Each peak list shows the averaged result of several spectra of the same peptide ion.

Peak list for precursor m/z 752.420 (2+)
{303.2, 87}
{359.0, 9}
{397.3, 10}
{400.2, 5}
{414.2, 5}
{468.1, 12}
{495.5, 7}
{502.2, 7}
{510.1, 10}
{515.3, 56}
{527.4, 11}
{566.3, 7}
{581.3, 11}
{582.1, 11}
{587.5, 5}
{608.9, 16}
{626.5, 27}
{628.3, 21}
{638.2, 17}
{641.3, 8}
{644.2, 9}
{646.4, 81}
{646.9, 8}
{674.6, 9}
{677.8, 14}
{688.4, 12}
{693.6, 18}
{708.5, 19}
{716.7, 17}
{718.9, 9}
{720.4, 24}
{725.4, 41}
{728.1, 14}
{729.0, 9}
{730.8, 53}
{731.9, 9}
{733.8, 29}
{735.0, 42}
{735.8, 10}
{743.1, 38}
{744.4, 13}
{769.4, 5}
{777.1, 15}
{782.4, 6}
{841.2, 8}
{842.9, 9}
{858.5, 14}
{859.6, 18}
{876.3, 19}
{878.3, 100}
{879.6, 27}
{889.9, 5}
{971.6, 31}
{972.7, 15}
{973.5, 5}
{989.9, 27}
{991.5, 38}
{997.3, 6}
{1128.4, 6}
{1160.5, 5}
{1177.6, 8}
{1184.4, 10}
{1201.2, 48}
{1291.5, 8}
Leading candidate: IVNWISYIPDKR - firm
Mods: none
Molecular formula: C71H110N18O18
Calculated mass: 1502.8245 Da
Backbone bonds with an ion: 7 of 11
Organism: Schizosaccharomyces pombe
Fragment annotation:
878.3 y7
303.2 y2
646.4 y10 2+
515.3 y4
743.1 precursor-H2O 2+
991.5 y8
971.6 b8-H2O
626.5 b5
628.3 y5
876.3 b7
972.7 b8-H2O isotope
858.5 b7-H2O
1184.4 b10-NH3
1291.5 y10
1177.6 y9
1160.5 y9-NH3
400.2 y3-H2O

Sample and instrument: This one is from Schizosaccharomyces pombe. Acquired with CID fragmentation. Fragment masses are of low resolution, good to about 0.5 m/z.